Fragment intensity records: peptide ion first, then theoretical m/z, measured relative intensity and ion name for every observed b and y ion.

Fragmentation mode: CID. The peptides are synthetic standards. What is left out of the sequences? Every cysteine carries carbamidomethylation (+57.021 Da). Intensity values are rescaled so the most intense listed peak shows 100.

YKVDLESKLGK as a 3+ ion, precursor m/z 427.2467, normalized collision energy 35
147.113 2 y1
204.134 3 y2
266.676 25 y5²⁺
292.166 12 b2
310.176 1 b5²⁺
317.218 9 y3
331.198 1 y6²⁺
374.697 4 b6²⁺
387.740 34 y7²⁺
391.234 3 b3
445.313 15 y4
494.787 100 y9²⁺
506.261 18 b4
532.345 22 y5
538.803 1 b9²⁺
558.835 15 y10²⁺
567.314 3 b10²⁺
619.345 5 b5
661.388 7 y6
748.388 8 b6
774.472 4 y7
889.499 2 y8

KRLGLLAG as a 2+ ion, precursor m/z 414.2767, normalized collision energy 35
147.076 16 y2
260.160 5 y3
284.700 9 b5²⁺
285.203 10 b2
341.242 43 b6²⁺
350.229 2 y7²⁺
373.245 9 y4
376.761 100 b7²⁺
398.287 9 b3
455.309 3 b4
543.350 2 y6
568.393 22 b5
681.477 42 b6
699.451 6 y7

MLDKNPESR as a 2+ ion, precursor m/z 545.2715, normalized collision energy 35
175.119 5 y1
244.627 2 y4²⁺
245.132 9 b2
262.151 18 y2
301.648 1 y5²⁺
360.159 9 b3
365.696 10 y6²⁺
391.194 2 y3
414.700 2 b7²⁺
423.209 32 y7²⁺
479.751 20 y8²⁺
488.254 100 b4
602.297 37 b5
699.349 1 b6
730.384 20 y6
828.392 11 b7
845.411 46 y7
915.424 3 b8
958.495 5 y8

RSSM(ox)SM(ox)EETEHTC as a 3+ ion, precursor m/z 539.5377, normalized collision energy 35
179.048 7 y1
239.608 1 b4²⁺
244.140 7 b2
273.602 6 y4²⁺
280.096 14 y2
283.124 8 b5²⁺
324.126 24 y5²⁺
331.172 3 b3
356.641 45 b6²⁺
388.648 9 y6²⁺
417.155 33 y3
421.163 59 b7²⁺
453.169 24 y7²⁺
478.208 22 b4
485.684 100 b8²⁺
526.687 30 y8²⁺
546.198 4 y4
565.240 25 b5
570.203 9 y9²⁺
600.729 6 b10²⁺
643.720 3 y10²⁺
647.245 76 y5
669.258 16 b11²⁺
687.236 2 y11²⁺
712.275 21 b6
719.782 16 b12²⁺
776.288 26 y6
841.318 12 b7
905.331 27 y7
970.360 4 b8

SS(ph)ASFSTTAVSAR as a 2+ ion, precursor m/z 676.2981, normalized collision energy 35
246.156 8 y2
255.038 6 b2
302.674 2 y6²⁺
326.075 23 b3
333.188 81 y3
396.714 1 y8²⁺
413.107 14 b4
432.257 36 y4
470.248 2 y9²⁺
503.294 25 y5
513.764 9 y10²⁺
549.283 13 y11²⁺
560.175 12 b5
604.341 29 y6
632.782 21 y12²⁺
647.207 7 b6
705.389 29 y7
748.255 2 b7
792.421 100 y8
849.303 2 b8
920.340 5 b9
939.489 44 y9
1019.408 16 b10
1026.521 54 y10
1097.559 2 y11
1106.440 2 b11
1177.477 5 b12

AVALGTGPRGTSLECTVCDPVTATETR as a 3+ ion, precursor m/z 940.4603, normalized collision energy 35
276.167 2 y2
355.234 2 b4
405.209 5 y3
412.255 2 b5
437.735 3 y8²⁺
495.249 2 y9²⁺
506.257 14 y4
513.303 3 b6
570.325 2 b7
575.264 6 y10²⁺
577.294 16 y5
591.336 2 b13²⁺
624.798 5 y11²⁺
655.857 6 b14²⁺
675.322 3 y12²⁺
678.342 35 y6
735.872 4 b15²⁺
755.337 15 y13²⁺
777.410 33 y7
786.396 15 b16²⁺
819.859 7 y14²⁺
823.478 4 b9
835.930 24 b17²⁺
874.463 63 y8
876.401 20 y15²⁺
880.500 4 b10
915.945 27 b18²⁺
919.917 11 y16²⁺
973.459 29 b19²⁺
981.548 6 b11
989.490 40 y9
998.951 3 y18²⁺
1021.985 2 b20²⁺
1068.580 5 b12
1071.520 26 b21²⁺
1122.043 14 b22²⁺
1125.528 12 y20²⁺
1149.521 100 y10
1154.039 5 y21²⁺
1157.562 10 b23²⁺
1181.664 9 b13
1204.563 15 y22²⁺
1208.086 10 b24²⁺
1233.073 31 y23²⁺
1248.589 13 y11
1272.607 7 b25²⁺
1289.615 6 y24²⁺
1310.706 8 b14
1325.134 3 y25²⁺
1349.637 6 y12
1470.737 3 b15
1509.667 2 y13
1571.785 3 b16
1670.853 3 b17
1945.911 1 b19

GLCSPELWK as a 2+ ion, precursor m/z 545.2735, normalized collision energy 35
171.113 3 b2
331.143 16 b3
333.192 5 y2
418.175 4 b4
446.276 2 y3
460.221 100 y7²⁺
516.763 7 y8²⁺
644.271 1 b6
672.372 16 y5
757.355 4 b7
759.404 41 y6
919.434 24 y7
943.434 8 b8

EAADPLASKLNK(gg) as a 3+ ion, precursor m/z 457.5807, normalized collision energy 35
261.156 1 y1
308.692 1 y4²⁺
352.208 8 y5²⁺
375.199 3 y2
387.727 14 y6²⁺
484.204 3 b5
488.283 1 y3
492.795 100 y8²⁺
550.309 10 y9²⁺
585.828 4 y10²⁺

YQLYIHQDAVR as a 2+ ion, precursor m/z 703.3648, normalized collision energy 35
274.187 2 y2
292.129 38 b2
294.659 5 y5²⁺
345.224 19 y3
363.188 7 y6²⁺
405.213 28 b3
409.713 3 b6²⁺
419.730 5 y7²⁺
460.251 16 y4
473.743 6 b7²⁺
501.262 17 y8²⁺
531.256 3 b8²⁺
557.804 53 y9²⁺
566.775 3 b9²⁺
568.277 17 b4
588.310 51 y5
616.309 3 b10²⁺
621.833 13 y10²⁺
681.361 66 b5
725.369 100 y6
818.420 21 b6
838.453 62 y7
946.478 9 b7
1001.516 62 y8
1061.505 19 b8
1114.600 55 y9
1132.542 4 b9
1231.611 11 b10
1242.659 2 y10

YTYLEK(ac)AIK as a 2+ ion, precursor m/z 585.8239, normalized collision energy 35
260.197 5 y2
265.118 21 b2
331.234 5 y3
428.182 7 b3
453.768 22 y7²⁺
501.340 12 y4
504.292 3 y8²⁺
512.771 5 b8²⁺
541.266 8 b4
630.382 31 y5
670.308 4 b5
743.466 30 y6
840.414 4 b6
906.529 100 y7
911.451 9 b7
1007.577 9 y8
1024.535 24 b8

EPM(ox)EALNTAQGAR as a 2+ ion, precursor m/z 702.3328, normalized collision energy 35
246.156 2 y2
303.178 25 y3
431.236 35 y4
502.273 40 y5
503.181 8 b4
574.218 12 b5
589.285 27 y11²⁺
603.321 50 y6
637.812 38 y12²⁺
687.302 22 b6
717.364 100 y7
801.345 2 b7
830.448 70 y8
901.485 20 y9
902.392 12 b8
973.430 5 b9
1030.528 8 y10
1101.488 2 b10
1229.547 5 b12
1274.616 5 y12

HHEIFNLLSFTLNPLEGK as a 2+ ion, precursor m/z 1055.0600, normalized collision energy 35
333.177 2 y3
404.168 3 b3
446.261 4 y4
517.252 10 b4
543.314 52 y5
657.357 27 y6
664.320 9 b5
670.343 3 b11²⁺
726.885 3 b12²⁺
770.441 15 y7
778.363 13 b6
783.907 9 b13²⁺
832.433 5 b14²⁺
853.480 4 y15²⁺
871.488 43 y8
888.975 7 b15²⁺
891.447 40 b7
953.497 35 b16²⁺
982.007 11 b17²⁺
986.531 97 y17²⁺
1004.531 81 b8
1018.557 34 y9
1091.563 21 b9
1105.589 89 y10
1218.673 53 y11
1238.632 30 b10
1331.757 25 y12
1339.679 13 b11
1445.800 32 y13
1452.763 29 b12
1566.806 100 b13
1592.868 47 y14
1663.859 2 b14
1705.952 48 y15
1776.943 15 b15
1834.995 83 y16
1905.986 10 b16
1963.007 2 b17
1972.054 2 y17